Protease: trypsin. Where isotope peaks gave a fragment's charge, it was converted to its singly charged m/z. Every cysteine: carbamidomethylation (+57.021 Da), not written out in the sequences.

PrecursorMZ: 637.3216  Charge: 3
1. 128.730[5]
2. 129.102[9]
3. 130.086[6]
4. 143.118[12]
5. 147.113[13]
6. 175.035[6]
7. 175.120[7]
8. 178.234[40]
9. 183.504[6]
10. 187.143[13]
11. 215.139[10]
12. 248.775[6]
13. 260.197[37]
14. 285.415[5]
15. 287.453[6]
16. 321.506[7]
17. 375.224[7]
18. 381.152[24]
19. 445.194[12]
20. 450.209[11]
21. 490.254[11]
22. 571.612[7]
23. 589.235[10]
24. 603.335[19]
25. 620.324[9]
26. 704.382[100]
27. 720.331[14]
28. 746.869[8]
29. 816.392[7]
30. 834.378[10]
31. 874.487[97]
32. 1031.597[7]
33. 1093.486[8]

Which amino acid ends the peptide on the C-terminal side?
Lysine, written K.

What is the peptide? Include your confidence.
ENHPELNTTGITIDDIK (confidence 99%)

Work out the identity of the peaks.
147.113: y1 | 260.197: y2 | 375.224: y3 | 490.254: y4 | 603.335: y5 | 704.382: y6 | 874.487: y8 | 381.152: b3 | 720.331: b6 | 834.378: b7 | 1093.486: b10 | 129.102: y1-H2O | 130.086: y1-NH3 | 589.235: b5-H2O | 187.143: int(IT-CO) | 215.139: int(IT) | 445.194: int(TIDD)

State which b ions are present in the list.
b3, b6, b7 and b10.

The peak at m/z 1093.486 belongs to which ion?
Ion: b10. m/z: 1093.486. Corresponds to the first 10 residues (ENHPELNTTG), charge 1+.

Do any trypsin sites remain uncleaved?
No site was missed.

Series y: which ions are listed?
y1, y2, y3, y4, y5, y6 and y8.